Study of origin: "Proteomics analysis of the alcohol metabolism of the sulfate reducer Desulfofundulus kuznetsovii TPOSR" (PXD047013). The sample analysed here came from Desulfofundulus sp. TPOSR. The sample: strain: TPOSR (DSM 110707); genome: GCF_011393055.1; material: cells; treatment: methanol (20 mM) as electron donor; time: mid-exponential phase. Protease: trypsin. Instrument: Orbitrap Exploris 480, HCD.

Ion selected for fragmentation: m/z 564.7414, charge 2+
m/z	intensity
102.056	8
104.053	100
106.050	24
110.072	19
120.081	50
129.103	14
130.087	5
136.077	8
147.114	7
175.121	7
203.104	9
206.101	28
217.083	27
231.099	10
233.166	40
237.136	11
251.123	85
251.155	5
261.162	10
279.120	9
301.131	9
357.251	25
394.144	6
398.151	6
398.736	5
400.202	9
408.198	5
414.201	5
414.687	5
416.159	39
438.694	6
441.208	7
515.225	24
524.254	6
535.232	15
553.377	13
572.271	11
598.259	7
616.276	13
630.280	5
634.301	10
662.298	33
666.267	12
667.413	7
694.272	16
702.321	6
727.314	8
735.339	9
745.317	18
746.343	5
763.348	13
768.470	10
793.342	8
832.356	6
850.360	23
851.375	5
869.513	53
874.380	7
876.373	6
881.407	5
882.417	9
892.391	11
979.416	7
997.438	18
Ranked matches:
  MFDYHVTES	firm, 99%
Mods: none | Calculated mass: 1127.4594 Da | Precursor mass error: +7.9 ppm | Observed mass: 1127.468 Da
Peak labels:
m/z 102.056: Imm-E
m/z 104.053: Imm-M
m/z 106.050: y1
m/z 110.072: Imm-H
m/z 120.081: Imm-F
m/z 136.077: Imm-Y
m/z 203.104: internal-TE-CO
m/z 217.083: y2-H2O
m/z 231.099: internal-TE
m/z 237.136: internal-HV
m/z 251.123: a2
m/z 279.120: b2
m/z 301.131: internal-YH
m/z 394.144: b3
m/z 400.202: internal-YHV
m/z 416.159: internal-DYH
m/z 438.694: b7-H2O²⁺
m/z 572.271: y5
m/z 694.272: b5
m/z 735.339: y6
m/z 793.342: b6
m/z 832.356: y7-H2O
m/z 850.360: y7
m/z 876.373: b7-H2O
m/z 979.416: y8-H2O
m/z 997.438: y8